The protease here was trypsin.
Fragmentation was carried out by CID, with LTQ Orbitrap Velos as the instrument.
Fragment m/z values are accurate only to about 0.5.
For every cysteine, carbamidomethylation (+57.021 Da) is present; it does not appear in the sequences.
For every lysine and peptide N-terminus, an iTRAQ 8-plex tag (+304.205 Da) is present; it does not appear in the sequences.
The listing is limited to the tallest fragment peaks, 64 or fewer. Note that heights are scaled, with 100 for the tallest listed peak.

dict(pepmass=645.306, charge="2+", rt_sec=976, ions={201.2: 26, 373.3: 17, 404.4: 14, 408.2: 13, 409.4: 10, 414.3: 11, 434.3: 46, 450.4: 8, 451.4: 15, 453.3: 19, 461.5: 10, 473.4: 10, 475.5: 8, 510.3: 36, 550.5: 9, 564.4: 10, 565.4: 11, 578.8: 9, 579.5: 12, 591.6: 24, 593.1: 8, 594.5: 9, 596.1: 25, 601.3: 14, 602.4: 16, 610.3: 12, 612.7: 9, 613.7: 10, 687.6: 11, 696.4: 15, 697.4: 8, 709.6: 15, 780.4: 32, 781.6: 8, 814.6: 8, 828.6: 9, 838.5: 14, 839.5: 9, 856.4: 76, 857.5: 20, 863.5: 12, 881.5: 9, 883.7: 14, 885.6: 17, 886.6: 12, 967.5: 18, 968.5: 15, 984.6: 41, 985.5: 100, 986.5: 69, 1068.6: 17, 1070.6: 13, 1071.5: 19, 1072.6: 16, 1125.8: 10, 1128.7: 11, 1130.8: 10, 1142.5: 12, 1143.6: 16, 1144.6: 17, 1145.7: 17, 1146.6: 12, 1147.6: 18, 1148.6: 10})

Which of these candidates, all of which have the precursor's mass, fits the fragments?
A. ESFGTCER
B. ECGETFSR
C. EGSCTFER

(B)
Matched b and y ion counts: 4 for A, 8 for B and 5 for C.

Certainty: 90%
Annotation: y4+ (510.3), y6+ +GE (696.4), y7+ +C (856.4), b1+ +E (434.3), b4+ +CGE (780.4), b5+ +T (881.5), b5-H2O+ (863.5), y6+ 13C (697.4), b4+ 13C (781.6), y7+ 13C (857.5)